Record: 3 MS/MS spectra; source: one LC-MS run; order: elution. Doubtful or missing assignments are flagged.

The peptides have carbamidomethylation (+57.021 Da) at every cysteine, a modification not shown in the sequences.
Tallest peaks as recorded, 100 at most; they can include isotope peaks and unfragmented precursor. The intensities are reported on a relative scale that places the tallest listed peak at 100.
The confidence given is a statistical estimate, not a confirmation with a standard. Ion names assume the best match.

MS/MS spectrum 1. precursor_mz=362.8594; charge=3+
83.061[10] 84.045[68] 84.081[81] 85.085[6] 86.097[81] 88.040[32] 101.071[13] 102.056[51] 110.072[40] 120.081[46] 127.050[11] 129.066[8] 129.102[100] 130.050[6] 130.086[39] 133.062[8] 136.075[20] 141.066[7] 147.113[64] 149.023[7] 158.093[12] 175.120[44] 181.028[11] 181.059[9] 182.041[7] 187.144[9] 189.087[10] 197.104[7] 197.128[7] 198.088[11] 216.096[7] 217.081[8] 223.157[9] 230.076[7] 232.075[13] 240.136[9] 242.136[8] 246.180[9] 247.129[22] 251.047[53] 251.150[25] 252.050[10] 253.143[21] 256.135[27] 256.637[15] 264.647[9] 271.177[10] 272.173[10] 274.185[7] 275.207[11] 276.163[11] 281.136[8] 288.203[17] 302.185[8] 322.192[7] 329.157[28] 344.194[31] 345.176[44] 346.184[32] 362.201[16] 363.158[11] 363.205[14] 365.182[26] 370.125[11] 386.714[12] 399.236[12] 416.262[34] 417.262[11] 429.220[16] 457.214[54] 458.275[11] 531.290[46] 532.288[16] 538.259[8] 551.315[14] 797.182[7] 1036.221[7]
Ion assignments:
84.045	immonium Q-NH3
86.097	immonium L/I
88.040	immonium D
101.071	immonium Q
158.093	y1-NH3
175.120	y1
197.104	b2-NH3
271.177	y2-NH3
288.203	y2
329.157	b3
399.236	y3-NH3
416.262	y3
417.262	y3 isotope
429.220	a4
457.214	b4
531.290	y4
532.288	y4 isotope
Putative peptide: GRDQVDQLR - near certain, 98%
Mods: none
Chemical formula: C43H75N17O16

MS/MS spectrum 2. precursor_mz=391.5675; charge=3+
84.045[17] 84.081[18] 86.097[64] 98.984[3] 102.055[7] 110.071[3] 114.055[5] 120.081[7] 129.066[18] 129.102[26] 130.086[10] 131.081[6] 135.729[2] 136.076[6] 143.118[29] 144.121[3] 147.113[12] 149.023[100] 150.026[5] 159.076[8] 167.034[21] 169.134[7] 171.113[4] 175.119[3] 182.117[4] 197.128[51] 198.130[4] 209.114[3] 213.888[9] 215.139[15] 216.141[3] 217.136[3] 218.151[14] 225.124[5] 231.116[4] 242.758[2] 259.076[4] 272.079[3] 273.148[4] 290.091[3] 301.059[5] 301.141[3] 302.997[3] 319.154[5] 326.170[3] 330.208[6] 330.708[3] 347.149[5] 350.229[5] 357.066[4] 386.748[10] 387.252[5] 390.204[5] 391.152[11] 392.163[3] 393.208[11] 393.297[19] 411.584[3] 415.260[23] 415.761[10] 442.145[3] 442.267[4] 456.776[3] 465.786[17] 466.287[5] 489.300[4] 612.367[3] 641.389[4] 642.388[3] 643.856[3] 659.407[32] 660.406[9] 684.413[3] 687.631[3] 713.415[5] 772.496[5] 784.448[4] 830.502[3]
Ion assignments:
84.045	immonium E-H2O
84.081	immonium K-NH3
86.097	immonium L/I
102.055	immonium E
129.102	y1-H2O
130.086	y1-NH3
147.113	y1
197.128	b2-H2O
198.130	b2-H2O isotope
215.139	b2
216.141	b2 isotope
326.170	b3-H2O
415.260	y7²⁺
415.761	y7²⁺ isotope
641.389	b6
642.388	b6 isotope
Putative peptide: TLEIALEQKK - toss-up, 40%

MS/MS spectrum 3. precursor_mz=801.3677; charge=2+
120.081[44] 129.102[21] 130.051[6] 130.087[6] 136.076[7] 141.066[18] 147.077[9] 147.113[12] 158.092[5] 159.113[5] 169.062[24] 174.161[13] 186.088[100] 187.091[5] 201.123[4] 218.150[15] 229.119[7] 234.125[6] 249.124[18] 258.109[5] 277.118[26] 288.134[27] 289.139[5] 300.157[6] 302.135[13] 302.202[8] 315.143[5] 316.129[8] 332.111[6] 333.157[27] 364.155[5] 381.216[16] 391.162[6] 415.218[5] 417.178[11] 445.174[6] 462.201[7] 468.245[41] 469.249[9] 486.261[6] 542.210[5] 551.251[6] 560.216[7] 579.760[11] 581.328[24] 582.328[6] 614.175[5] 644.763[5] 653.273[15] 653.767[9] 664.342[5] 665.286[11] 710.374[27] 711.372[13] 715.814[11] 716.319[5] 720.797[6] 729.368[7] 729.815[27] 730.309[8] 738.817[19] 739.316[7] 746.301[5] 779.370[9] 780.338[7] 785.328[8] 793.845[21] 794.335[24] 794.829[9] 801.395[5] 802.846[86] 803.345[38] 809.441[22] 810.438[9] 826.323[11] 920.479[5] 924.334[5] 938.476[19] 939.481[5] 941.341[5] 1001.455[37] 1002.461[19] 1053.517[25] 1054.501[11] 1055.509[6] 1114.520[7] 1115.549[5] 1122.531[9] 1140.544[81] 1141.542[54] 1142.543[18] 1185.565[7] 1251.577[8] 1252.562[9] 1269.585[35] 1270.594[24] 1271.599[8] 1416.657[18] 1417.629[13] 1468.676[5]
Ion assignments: -
Putative peptide: none found

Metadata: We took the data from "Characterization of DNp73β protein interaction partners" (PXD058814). Sample source (organism): Homo sapiens. Sample details: strain: Saos-2; material: cells; genotype: adenoviral overexpression of DNp73beta; extract: co-immunoprecipitate. The proteins were cleaved with trypsin. Instrument used: Q Exactive HF. Fragmentation used: HCD.